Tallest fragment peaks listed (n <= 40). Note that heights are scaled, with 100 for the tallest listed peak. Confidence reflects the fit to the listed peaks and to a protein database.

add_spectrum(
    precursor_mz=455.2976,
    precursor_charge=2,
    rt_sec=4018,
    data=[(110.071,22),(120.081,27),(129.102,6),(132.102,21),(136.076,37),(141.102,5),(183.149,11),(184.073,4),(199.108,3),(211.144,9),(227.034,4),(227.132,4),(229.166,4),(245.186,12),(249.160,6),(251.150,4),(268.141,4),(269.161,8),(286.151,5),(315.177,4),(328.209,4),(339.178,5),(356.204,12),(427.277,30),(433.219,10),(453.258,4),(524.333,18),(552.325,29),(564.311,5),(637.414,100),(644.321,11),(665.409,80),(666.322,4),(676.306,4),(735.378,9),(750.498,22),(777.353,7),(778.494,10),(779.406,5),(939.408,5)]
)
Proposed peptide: GRAAVPLLL - 75% / AGRVPALLL - 10% / GRAAPVLLL - 10% / QRVPALLL - 5%
Matched peaks, assuming the first:
- 132.102: y1
- 245.186: y2
- 268.141: b3-NH3
- 328.209: a4
- 339.178: b4-NH3
- 356.204: b4
- 524.333: a6
- 552.325: b6
- 637.414: a7
- 665.409: b7
- 750.498: a8
- 778.494: b8

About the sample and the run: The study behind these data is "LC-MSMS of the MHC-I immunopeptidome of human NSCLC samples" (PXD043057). The sample derives from Homo sapiens. Experimental condition: material: lung tumor tissue; clinical group: non-small cell lung carcinoma; extract: MHC class I immunoprecipitation (W6/32), eluted peptides. Digestion protocol: none (no protease). The instrument used was orbitrap.